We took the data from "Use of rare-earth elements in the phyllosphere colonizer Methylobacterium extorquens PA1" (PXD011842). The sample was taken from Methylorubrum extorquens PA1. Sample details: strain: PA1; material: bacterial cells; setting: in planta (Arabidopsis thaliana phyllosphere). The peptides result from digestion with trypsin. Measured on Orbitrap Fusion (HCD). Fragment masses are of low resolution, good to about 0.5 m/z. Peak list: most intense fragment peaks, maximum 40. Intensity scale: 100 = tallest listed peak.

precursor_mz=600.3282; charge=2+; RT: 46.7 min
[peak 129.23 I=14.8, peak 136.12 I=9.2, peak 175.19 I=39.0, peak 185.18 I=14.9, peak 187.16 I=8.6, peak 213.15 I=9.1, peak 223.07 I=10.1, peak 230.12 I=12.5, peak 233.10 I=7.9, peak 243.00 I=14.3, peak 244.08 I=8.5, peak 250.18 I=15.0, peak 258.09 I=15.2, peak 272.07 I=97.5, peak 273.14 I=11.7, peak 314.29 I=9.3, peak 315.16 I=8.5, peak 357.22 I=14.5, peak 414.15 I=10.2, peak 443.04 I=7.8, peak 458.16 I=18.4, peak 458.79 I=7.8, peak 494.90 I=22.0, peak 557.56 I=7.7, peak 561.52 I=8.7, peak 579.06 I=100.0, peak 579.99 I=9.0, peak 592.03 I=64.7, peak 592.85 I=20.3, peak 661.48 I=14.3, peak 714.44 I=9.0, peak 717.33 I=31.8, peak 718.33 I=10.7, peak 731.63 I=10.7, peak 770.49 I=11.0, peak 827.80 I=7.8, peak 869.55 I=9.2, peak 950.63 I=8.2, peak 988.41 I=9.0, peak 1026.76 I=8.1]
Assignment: (+43.01)-AAGAVVEEVRR
Chance of being right: 40%
Observed mass: 1198.642 Da
Fragment matches: 175.19: y1, 314.29: b4, 770.49: b8, 869.55: b9